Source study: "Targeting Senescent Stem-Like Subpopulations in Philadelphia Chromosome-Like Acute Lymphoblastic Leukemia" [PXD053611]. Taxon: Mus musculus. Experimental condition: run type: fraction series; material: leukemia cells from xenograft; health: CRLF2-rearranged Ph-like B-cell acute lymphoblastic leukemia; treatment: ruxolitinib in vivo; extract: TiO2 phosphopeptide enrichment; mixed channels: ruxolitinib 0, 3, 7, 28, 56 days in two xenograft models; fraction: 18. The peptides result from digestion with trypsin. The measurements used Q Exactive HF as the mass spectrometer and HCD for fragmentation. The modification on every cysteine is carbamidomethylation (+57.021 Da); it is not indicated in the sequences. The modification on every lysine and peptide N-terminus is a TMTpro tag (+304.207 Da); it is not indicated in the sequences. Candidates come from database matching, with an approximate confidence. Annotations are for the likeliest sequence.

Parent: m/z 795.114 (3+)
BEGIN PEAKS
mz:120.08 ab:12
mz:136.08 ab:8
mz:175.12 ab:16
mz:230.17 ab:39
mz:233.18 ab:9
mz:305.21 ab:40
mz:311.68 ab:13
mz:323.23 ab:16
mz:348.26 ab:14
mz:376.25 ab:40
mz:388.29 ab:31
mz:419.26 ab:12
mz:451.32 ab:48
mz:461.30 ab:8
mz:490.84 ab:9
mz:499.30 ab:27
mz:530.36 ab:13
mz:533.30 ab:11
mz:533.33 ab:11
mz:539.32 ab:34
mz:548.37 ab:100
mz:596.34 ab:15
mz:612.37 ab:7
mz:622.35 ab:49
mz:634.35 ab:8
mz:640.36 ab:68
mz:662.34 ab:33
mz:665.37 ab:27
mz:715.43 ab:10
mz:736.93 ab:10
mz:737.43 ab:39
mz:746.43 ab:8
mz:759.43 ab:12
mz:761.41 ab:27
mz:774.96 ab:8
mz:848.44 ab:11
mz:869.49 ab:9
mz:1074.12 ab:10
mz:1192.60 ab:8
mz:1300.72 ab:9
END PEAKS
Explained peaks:
mz,ion
451.32,y1 +K
548.37,y2 +P
490.84,y3²⁺ +K
419.26,b1 +N
533.30,b2 +N
662.34,b3 +E
761.41,b4 +V
848.44,b5 +S
530.36,y2-H2O
1192.60,b8-H3PO4
869.49,b10-H3PO4²⁺
634.35,a3
120.08,F immonium
305.21,cleaved tag
Possible sequences: {"NNEVSFS[Phospho]QIKPK": "90%", "NNEVS[Phospho]FSQIKPK": "10%"}
Theoretical neutral mass: 2382.3130 Da
Backbone bonds with an ion: 8 of 11
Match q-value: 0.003
Source protein: Receptor-type tyrosine-protein phosphatase eta (Ptprj, Q64455)
Location: 906-917
Species: Mus musculus
Order not fixed by the main ion series: F6-I9